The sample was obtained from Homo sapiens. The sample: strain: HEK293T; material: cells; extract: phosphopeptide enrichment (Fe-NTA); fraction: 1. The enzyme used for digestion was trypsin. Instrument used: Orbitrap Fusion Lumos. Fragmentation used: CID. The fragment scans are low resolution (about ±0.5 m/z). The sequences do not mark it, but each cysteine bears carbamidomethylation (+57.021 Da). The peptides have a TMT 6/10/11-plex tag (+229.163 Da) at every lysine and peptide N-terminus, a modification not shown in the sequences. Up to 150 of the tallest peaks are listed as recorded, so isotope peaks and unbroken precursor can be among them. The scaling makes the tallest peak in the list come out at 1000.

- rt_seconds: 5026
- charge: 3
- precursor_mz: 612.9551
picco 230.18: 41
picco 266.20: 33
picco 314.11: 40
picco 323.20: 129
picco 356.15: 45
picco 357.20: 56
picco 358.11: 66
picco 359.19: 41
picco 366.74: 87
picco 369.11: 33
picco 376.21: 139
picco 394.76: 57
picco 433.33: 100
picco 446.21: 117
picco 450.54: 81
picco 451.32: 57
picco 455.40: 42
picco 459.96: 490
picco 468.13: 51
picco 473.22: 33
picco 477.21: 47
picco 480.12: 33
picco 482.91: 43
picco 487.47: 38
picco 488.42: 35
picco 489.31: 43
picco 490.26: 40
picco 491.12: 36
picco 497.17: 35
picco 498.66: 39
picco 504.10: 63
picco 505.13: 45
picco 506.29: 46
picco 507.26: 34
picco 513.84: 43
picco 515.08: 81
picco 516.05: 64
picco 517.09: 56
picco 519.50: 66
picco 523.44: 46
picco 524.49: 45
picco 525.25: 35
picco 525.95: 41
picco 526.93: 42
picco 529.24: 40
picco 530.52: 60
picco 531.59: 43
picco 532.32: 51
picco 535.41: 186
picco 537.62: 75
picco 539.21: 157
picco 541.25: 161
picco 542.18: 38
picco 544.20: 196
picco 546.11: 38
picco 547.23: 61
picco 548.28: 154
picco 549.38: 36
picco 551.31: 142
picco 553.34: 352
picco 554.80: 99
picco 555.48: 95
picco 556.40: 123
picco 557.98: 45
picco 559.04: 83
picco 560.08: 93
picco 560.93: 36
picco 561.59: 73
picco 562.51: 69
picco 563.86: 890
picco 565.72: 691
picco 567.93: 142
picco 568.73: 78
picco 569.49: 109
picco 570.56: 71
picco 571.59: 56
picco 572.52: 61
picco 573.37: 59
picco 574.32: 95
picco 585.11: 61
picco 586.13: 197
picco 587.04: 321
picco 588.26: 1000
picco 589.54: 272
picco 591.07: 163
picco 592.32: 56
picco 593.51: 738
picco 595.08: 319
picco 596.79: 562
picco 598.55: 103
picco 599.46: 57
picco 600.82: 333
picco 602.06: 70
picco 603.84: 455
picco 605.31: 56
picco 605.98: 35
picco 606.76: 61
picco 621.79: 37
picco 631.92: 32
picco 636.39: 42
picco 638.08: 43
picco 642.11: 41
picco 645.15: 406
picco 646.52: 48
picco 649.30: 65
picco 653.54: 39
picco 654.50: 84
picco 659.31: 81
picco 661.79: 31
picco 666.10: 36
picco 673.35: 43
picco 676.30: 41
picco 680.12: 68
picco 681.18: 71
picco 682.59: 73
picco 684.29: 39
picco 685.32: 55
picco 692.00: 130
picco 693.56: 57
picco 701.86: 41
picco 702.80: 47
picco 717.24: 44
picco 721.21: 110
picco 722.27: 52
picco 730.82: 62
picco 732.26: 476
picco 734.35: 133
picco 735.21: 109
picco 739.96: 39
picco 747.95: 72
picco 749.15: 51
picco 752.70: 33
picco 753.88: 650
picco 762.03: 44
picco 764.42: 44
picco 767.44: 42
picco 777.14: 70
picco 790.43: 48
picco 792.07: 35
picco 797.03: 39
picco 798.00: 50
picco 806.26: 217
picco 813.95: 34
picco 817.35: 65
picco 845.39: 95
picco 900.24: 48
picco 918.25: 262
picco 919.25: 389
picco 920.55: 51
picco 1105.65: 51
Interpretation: AS[Phospho]PPSGLWSPAYASH
Confidence in the match: 0.90
Could also be: ASPPS[Phospho]GLWSPAYASH (0.10)
Precursor mass error: -0.6 ppm
Intensity explained: 27%
Backbone bonds with an ion: 9 of 14
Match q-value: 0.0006
Organism: Homo sapiens
Order taken from the database: A1-S2, S5-G6, A13-H15
Marked peaks (first sequence): [(314.11, "y3"), (477.21, "y4"), (548.28, "y5"), (645.15, "y6"), (323.20, "y6++"), (732.26, "y7"), (366.74, "y7++"), (918.25, "y8"), (588.26, "y11++"), (468.13, "b2"), (806.26, "b6"), (919.25, "b7"), (553.34, "b8++"), (596.79, "b9++"), (721.21, "a5"), (459.96, "y8++ or b7++"), (549.38, "y5 isotope")]